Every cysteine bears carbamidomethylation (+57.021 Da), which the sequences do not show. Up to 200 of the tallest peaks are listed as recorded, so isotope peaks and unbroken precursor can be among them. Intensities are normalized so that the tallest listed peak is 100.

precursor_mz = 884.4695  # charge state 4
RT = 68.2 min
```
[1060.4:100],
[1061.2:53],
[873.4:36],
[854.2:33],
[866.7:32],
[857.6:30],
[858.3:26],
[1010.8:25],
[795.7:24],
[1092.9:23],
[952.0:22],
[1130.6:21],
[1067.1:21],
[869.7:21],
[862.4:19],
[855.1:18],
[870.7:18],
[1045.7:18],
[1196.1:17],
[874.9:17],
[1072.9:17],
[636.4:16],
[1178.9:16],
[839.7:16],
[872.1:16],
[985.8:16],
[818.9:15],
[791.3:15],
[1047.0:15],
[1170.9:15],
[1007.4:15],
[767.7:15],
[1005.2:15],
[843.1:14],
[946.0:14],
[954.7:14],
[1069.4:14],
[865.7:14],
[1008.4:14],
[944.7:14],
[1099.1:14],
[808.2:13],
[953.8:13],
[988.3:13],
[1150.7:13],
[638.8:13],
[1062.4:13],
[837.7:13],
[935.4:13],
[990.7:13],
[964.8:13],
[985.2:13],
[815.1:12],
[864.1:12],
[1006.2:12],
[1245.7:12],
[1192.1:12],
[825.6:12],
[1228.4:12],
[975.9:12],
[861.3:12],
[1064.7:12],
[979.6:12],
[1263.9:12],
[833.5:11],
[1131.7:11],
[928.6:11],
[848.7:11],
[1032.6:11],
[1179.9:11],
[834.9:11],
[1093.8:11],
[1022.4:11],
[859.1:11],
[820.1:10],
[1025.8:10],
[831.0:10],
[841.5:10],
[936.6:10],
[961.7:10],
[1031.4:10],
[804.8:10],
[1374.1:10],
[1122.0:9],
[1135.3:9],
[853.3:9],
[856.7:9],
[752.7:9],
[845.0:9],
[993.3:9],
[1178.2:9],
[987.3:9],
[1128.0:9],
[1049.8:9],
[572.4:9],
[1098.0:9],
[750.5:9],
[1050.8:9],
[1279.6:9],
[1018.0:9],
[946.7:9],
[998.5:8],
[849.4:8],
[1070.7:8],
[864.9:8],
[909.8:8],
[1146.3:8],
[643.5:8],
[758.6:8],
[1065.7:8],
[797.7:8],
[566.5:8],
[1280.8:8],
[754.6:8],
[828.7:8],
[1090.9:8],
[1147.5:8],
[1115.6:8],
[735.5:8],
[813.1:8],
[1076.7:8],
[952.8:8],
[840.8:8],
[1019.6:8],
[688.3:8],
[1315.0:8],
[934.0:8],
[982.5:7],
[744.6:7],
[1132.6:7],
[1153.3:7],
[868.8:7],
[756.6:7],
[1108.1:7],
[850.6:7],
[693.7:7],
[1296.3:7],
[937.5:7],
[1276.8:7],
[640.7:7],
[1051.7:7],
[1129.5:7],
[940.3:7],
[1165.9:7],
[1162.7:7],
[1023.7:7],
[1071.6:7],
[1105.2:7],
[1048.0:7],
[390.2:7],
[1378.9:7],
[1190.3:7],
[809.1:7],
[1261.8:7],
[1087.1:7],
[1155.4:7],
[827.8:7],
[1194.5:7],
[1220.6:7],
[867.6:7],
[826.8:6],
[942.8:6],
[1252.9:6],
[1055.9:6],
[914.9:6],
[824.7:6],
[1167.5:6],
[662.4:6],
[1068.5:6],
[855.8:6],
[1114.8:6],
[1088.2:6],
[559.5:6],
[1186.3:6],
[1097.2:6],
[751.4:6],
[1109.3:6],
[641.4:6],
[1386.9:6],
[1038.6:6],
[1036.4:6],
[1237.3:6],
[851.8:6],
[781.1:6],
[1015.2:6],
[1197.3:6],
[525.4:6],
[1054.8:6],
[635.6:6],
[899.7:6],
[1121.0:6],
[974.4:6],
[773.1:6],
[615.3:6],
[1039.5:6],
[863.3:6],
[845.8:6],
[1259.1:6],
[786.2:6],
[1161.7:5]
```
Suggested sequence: GGAMRVPTPNVSLVDLVAELNQEVTAEEVNAALK
Confidence in the match: 85%
Other contenders: other 15%
Intensity explained: 9%
Observed mass: 3533.849 Da
Peptide ends: one end was not made by the enzyme
Residues whose order the peaks leave open: G1-V6, P7-V11, L13-L16, A18-L20, N21-E23, T25-A26, V29-K34
Explained peaks:
| m/z | ion |
|---|---|
| 615.3 | y6 |
| 873.4 | y8 |
| 1045.7 | y10 |
| 964.8 | y18^2 |
| 1228.4 | y23^2 |
| 572.4 | b6 |
| 1167.5 | b12 |
| 854.2 | b17^2 |
| 1010.8 | b20^2 |
| 1196.1 | b23^2 |
| 1245.7 | b24^2 |
| 849.4 | b9-H2O |

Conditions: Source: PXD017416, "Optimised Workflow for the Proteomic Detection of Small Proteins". The sample derives from Bacillus subtilis subsp. subtilis str. 168. Conditions of this sample: strain: 168 trp+; material: cells (intracellular proteins); extract: Lys-C digest; method: LTQ Orbitrap Elite, CID. The fragments were produced by CID. Fragment masses are of low resolution, good to about 0.5 m/z.